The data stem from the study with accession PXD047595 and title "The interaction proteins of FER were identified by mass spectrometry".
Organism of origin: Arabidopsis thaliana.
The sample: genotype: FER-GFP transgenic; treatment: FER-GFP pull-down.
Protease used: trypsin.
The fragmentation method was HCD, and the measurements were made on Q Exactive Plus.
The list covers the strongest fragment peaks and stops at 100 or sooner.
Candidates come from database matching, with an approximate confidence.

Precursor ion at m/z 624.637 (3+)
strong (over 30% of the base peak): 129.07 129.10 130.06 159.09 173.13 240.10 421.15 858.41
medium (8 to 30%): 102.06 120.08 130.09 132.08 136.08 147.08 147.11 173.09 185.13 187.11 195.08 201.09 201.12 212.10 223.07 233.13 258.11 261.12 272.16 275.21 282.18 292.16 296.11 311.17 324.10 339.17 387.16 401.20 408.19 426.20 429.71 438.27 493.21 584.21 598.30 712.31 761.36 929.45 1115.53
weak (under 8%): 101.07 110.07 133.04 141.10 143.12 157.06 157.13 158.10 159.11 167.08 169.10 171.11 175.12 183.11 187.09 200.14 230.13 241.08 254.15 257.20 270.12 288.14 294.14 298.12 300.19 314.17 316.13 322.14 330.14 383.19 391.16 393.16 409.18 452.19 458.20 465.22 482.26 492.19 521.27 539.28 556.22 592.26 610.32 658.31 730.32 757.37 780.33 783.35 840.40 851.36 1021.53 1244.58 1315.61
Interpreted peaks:
y1	147.11
y2	275.21
y3	438.27
y4	598.30
y5	761.36
y6	858.41
y6++	429.71
y7	929.45
y8	1115.53
y9	1244.58
y10	1315.61
y10++	658.31
b2	258.11
b7	757.37
y1-H2O	129.10
y1-NH3	130.09
y2-H2O	257.20
b2-H2O	240.10
b2-NH3	241.08
b3-H2O	339.17
b4-H2O	426.20
b5-H2O	539.28
b6-H2O	610.32
a1	102.06
internal SLA-H2O	254.15
internal SLA	272.16
internal VSL-H2O	282.18
internal VSL	300.19
internal LAE	314.17
internal AEW	387.16
internal SLAE	401.20
internal PYC(+57.02)	421.15
internal C(+57.02)YK	452.19
internal AEWA	458.20
internal APYC(+57.02)	492.19
internal PYC(+57.02)Y	584.21
internal PYC(+57.02)YK	712.31
imm(Q)	101.07
imm(C(cam))	133.04
imm(Y)	136.08
imm(W)	159.09
Peptide: EQVSLAEWAPYC(+57.02)YKK
Estimated probability: 0.99
Modifications: carbamidomethylation on C12
Share of listed intensity explained: 53%
Stretches of unproven order: E1-Q2, V3-L5